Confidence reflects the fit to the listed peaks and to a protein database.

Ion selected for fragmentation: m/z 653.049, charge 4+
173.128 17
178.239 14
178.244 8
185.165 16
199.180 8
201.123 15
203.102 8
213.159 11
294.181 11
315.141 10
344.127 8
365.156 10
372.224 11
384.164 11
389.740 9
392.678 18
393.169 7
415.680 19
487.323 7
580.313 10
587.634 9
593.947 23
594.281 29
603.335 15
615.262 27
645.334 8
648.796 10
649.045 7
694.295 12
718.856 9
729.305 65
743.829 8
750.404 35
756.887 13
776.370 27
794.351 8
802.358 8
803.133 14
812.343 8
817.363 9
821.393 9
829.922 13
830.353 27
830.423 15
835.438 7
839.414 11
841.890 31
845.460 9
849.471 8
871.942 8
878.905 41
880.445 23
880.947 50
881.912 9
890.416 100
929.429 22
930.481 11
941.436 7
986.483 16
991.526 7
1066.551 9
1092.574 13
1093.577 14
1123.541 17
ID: [Carbamyl]-DRWNNTPMDEALHFGHHDVFK - leaning
Observed mass: 2608.167 Da
Explained peaks: 890.416: y15++ | 729.305: b5 | 841.890: y14++ | 594.281: y15+++ isotope | 615.262: b4 | 776.370: y13++ | 830.353: b6 | 593.947: y15+++ | 415.680: b6++ | 1123.541: y9 | 986.483: y8 | 839.414: y7 | 294.181: y2 | 365.156: b5++ | 648.796: precursor-NH3++++ | 315.141: b2 | 718.856: y12++ | 344.127: internal PMD | 802.358: a6 | 645.334: y5 | 649.045: precursor-NH3++++ isotope

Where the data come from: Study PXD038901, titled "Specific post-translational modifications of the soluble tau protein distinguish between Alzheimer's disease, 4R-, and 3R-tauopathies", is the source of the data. Source organism: Homo sapiens. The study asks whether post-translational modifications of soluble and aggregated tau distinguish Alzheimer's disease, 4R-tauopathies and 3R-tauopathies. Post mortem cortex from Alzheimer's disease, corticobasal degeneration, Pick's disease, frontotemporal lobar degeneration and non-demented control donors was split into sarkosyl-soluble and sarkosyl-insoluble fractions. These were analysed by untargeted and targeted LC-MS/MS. Sample details: material: post mortem brain cortex. Digestion: trypsin. Precursors were fragmented using HCD; instrument: Orbitrap Fusion Lumos.